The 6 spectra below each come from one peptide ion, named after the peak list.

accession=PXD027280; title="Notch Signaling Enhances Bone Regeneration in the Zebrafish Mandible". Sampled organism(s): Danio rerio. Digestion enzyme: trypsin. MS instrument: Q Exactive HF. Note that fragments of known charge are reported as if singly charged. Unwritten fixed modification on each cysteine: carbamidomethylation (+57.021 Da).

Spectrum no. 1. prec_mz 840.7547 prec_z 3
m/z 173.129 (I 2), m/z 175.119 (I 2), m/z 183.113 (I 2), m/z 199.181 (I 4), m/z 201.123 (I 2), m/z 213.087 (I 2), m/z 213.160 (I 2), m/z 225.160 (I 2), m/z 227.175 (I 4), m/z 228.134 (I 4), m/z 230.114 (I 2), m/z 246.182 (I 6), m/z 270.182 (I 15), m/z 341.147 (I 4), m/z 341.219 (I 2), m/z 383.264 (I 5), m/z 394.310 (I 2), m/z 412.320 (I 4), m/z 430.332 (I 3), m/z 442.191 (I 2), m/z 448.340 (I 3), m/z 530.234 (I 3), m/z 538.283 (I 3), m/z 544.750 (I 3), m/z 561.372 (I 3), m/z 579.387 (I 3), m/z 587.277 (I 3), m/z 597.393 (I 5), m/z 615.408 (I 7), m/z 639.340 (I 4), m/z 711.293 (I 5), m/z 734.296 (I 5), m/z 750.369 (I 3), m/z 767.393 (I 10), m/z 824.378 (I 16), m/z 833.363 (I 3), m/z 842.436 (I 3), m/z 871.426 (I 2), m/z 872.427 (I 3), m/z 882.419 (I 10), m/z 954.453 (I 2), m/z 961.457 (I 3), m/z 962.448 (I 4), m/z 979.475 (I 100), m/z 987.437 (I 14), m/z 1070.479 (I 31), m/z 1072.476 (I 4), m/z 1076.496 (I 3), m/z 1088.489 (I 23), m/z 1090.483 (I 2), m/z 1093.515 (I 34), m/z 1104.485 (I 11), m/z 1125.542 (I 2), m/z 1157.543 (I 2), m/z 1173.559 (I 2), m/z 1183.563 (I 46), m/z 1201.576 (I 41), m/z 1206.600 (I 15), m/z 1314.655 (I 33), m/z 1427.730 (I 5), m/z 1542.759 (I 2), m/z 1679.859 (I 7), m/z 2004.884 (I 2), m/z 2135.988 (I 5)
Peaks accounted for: 246.182 (y2 +VK) | 538.283 (y4 +YE) | 639.340 (y5 +T) | 767.393 (y6 +Q) | 882.419 (y7 +D) | 979.475 (y8 +P) | 1093.515 (y9 +N) | 1206.600 (y10 +L) | 711.293 (b6) | 824.378 (b7 +L) | 987.437 (b8 +Y) | 1088.489 (b9 +T) | 544.750 (b9²⁺) | 1201.576 (b10 +L) | 1314.655 (b11 +I) | 1427.730 (b12 +L) | 750.369 (y6-NH3) | 961.457 (y8-H2O) | 962.448 (y8-NH3) | 1076.496 (y9-NH3) | 1679.859 (y14-NH3) | 1070.479 (b9-H2O) | 1183.563 (b10-H2O) | 199.181 (int LI-CO) | 213.087 (int PD) | 227.175 (int LI) | 228.134 (int LN) | 230.114 (int QT) | 341.147 (int PDQ) | 341.219 (int ILN) | 442.191 (int PDQT) | 734.296 (int PDQTYE)
Peptide call: DDELTHLYTLILNPDQTYEVK (prob. 99%)
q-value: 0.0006
Measured neutral mass: 2519.242 Da

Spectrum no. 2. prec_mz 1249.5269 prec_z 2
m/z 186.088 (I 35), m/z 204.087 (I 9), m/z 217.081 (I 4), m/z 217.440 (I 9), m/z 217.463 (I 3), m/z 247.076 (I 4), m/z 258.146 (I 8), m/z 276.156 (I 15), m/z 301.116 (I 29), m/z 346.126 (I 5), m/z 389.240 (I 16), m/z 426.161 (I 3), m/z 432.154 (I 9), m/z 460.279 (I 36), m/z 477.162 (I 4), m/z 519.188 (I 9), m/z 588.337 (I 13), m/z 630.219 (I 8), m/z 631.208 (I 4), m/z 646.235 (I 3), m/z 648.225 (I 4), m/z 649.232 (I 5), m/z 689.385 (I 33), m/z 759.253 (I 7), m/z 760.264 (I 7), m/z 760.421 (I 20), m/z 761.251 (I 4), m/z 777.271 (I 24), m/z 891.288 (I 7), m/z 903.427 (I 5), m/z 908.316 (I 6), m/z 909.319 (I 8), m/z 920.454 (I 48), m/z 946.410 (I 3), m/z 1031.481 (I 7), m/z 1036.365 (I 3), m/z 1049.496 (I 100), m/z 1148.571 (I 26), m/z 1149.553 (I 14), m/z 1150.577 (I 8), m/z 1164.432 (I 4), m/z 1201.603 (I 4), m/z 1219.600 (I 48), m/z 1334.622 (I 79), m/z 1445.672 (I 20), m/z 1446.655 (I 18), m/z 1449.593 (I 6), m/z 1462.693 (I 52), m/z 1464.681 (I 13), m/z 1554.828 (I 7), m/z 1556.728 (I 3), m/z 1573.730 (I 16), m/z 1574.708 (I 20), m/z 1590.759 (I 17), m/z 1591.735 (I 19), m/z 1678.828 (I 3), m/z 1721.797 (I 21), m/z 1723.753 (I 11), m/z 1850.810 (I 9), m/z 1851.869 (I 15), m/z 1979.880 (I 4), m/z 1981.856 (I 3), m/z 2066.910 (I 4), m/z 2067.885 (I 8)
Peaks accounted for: 276.156 (y2 +EK) | 389.240 (y3 +L) | 460.279 (y4 +A) | 588.337 (y5 +Q) | 689.385 (y6 +T) | 760.421 (y7 +A) | 920.454 (y8 +C) | 1049.496 (y9 +E) | 1148.571 (y10 +V) | 1219.600 (y11 +A) | 1334.622 (y12 +D) | 1462.693 (y13 +Q) | 1590.759 (y14 +Q) | 1721.797 (y15 +M) | 1850.810 (y16 +E) | 1979.880 (y17 +E) | 2066.910 (y18 +S) | 186.088 (b2 +NA) | 301.116 (b3 +D) | 432.154 (b4 +M) | 519.188 (b5 +S) | 648.225 (b6 +E) | 777.271 (b7 +E) | 908.316 (b8 +M) | 1036.365 (b9 +Q) | 1164.432 (b10 +Q) | 258.146 (y2-H2O) | 903.427 (y8-NH3) | 1031.481 (y9-H2O) | 1201.603 (y11-H2O) | 1445.672 (y13-NH3) | 1573.730 (y14-NH3) | 630.219 (b6-H2O) | 631.208 (b6-NH3) | 759.253 (b7-H2O) | 891.288 (b8-NH3) | 217.081 (int SE) | 247.076 (int DM) | 346.126 (int SEE)
Peptide call: NADMSEEMQQDAVECATQALEK (prob. 99%)
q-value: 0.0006
Measured neutral mass: 2497.039 Da

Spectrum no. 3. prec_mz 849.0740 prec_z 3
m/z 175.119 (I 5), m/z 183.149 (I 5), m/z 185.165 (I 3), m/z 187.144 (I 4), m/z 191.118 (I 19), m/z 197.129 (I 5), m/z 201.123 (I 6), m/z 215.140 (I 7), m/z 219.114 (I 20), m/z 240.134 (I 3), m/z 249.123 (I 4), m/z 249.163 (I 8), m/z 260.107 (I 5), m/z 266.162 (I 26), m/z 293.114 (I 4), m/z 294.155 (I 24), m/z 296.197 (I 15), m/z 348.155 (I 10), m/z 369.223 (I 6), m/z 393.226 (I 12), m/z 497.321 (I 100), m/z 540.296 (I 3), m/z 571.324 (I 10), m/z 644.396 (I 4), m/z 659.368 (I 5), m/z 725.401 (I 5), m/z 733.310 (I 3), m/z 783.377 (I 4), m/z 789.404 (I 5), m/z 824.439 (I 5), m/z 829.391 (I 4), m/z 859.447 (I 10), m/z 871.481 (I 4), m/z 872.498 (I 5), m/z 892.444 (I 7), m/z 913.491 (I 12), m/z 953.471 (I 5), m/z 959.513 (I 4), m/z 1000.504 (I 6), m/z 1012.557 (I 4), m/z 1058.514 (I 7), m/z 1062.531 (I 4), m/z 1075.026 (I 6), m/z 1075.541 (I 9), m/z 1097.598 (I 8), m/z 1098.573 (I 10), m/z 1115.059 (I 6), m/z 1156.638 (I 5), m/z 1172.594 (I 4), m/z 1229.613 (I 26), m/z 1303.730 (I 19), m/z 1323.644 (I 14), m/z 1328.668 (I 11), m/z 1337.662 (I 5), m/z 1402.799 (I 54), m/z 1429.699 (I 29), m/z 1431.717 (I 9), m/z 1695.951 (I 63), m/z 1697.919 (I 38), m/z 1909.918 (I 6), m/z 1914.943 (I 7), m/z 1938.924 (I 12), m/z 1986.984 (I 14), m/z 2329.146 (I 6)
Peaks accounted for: 497.321 (y4) | 249.163 (y4²⁺) | 913.491 (y8) | 1012.557 (y9 +V) | 1172.594 (y10 +C) | 1229.613 (y11 +G) | 1328.668 (y12 +V) | 953.471 (y17²⁺) | 219.114 (b2 +FA) | 348.155 (b3 +E) | 191.118 (a2)
Peptide call: FAEYETDLTFVGCVGMLDPPRK (prob. 90%)
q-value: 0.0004
Measured neutral mass: 2544.200 Da

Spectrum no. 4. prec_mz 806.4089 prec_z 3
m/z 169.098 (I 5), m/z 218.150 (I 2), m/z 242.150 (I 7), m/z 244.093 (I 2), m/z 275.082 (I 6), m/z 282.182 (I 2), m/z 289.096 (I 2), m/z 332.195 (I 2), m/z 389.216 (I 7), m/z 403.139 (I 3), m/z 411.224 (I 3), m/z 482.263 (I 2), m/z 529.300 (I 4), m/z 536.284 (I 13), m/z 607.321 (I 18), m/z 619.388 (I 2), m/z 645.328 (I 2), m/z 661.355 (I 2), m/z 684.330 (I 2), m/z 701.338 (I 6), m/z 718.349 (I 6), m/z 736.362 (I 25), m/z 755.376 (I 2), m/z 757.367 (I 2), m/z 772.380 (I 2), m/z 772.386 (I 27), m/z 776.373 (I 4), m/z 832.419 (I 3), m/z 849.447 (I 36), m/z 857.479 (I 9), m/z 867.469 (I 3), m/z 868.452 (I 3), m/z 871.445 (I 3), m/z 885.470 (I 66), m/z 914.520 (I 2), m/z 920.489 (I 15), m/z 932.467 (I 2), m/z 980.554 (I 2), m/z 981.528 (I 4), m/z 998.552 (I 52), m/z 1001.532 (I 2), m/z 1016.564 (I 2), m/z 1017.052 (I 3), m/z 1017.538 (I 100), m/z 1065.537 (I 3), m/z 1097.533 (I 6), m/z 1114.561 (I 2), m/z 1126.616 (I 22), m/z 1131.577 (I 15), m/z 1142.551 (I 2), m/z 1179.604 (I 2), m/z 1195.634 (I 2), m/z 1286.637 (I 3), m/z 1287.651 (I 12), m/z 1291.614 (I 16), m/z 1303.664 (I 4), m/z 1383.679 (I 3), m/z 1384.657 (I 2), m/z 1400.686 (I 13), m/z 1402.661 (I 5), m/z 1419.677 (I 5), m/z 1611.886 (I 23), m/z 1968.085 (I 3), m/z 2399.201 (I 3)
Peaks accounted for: 218.150 (y2 +AK) | 332.195 (y3 +N) | 389.216 (y4 +G) | 536.284 (y5 +F) | 607.321 (y6 +A) | 736.362 (y7 +E) | 849.447 (y8 +L) | 920.489 (y9 +A) | 1017.538 (y10 +P) | 1131.577 (y11 +N) | 1291.614 (y12 +C) | 1419.677 (y13 +Q) | 529.300 (b5) | 772.386 (b7 +DQ) | 885.470 (b8 +I) | 998.552 (b9 +I) | 1126.616 (b10 +Q) | 1286.637 (b11 +C) | 1400.686 (b12 +N) | 718.349 (y7-H2O) | 832.419 (y8-NH3) | 1114.561 (y11-NH3) | 701.338 (y13-H2O²⁺) | 169.098 (b2-NH3) | 867.469 (b8-H2O) | 868.452 (b8-NH3) | 980.554 (b9-H2O) | 981.528 (b9-NH3) | 776.373 (b14-NH3²⁺) | 932.467 (b17-H2O²⁺) | 857.479 (a8) | 242.150 (int QI) | 244.093 (int DQ) | 275.082 (int CN) | 282.182 (int PAL) | 289.096 (int QC) | 403.139 (int QCN) | 411.224 (int PALE) | 482.263 (int PALEA)
Peptide call: KGTLEDQIIQCNPALEAFGNAK (prob. 99%)
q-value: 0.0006
Measured neutral mass: 2416.205 Da

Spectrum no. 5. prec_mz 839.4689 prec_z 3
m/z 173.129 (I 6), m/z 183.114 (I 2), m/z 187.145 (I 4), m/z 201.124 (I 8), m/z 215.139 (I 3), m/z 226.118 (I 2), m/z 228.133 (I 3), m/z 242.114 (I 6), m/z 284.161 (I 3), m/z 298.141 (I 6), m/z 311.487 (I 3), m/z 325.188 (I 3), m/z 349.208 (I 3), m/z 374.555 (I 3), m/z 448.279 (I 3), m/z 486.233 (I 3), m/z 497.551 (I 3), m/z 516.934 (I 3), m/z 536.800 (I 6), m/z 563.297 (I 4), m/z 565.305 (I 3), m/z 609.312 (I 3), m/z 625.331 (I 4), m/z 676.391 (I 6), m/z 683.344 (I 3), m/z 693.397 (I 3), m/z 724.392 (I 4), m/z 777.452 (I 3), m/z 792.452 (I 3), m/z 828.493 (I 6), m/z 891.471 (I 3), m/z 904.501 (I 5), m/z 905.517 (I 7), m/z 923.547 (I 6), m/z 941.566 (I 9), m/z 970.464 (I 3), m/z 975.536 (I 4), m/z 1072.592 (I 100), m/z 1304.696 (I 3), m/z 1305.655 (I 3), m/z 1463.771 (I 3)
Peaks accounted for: 349.208 (y3 +TTK) | 448.279 (y4 +V) | 563.297 (y5 +D) | 676.391 (y6 +L) | 904.501 (y8 +EV) | 975.536 (y9 +A) | 1072.592 (y10 +P) | 536.800 (y10²⁺) | 1304.696 (y12 +TM) | 201.124 (b2 +LS) | 828.493 (b8) | 941.566 (b9 +L) | 183.114 (b2-H2O) | 284.161 (b3-H2O) | 923.547 (b9-H2O) | 173.129 (a2) | 228.133 (int QV) | 298.141 (int PAE)
Peptide call: LSTSIQVVLLSATMPAEVLDVTTK (prob. 90%)
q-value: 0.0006
Measured neutral mass: 2515.385 Da

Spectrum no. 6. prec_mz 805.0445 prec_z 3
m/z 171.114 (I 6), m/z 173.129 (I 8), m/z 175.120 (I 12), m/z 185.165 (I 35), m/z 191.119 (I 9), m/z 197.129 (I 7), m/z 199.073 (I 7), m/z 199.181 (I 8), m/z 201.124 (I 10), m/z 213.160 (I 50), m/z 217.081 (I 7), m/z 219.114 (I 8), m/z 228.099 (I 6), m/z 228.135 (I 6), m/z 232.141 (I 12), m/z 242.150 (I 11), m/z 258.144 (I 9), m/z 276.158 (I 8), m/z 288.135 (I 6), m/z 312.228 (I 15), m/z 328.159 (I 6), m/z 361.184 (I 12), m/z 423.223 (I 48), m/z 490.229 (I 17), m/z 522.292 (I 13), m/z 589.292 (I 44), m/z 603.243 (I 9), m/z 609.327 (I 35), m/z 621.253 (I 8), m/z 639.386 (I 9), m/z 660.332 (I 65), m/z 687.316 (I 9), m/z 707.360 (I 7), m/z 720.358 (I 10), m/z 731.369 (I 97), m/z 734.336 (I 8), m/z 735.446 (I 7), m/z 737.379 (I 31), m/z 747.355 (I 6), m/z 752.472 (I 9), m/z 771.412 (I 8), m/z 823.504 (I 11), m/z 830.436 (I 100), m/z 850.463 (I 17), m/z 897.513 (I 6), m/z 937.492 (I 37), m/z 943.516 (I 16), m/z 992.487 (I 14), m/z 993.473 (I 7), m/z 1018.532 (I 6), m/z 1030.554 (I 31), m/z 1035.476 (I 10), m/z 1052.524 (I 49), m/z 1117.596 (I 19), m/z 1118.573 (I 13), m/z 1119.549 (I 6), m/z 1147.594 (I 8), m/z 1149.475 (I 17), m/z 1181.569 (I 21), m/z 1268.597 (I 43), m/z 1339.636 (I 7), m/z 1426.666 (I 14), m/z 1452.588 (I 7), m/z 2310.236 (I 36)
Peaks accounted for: 175.120 (y1 +R) | 232.141 (y2 +G) | 361.184 (y3 +E) | 490.229 (y4 +E) | 589.292 (y5 +V) | 660.332 (y6 +A) | 731.369 (y7 +A) | 830.436 (y8 +V) | 943.516 (y9 +I) | 1030.554 (y10 +S) | 1117.596 (y11 +S) | 747.355 (y14²⁺ +DNF) | 621.253 (b6) | 734.336 (b7 +L) | 1149.475 (b11) | 228.099 (b3-H2O) | 603.243 (b6-H2O) | 1452.588 (b14-H2O) | 171.114 (int VA) | 173.129 (int SI-CO) | 185.165 (int VL-CO) | 199.073 (int SE-H2O) | 201.124 (int SI) | 213.160 (int VL) | 217.081 (int SE) | 242.150 (int VAA)
Peptide call: SASEM(ox)VLADDNFSSIVAAVEEGR (prob. 99%)
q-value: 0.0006
Measured neutral mass: 2412.112 Da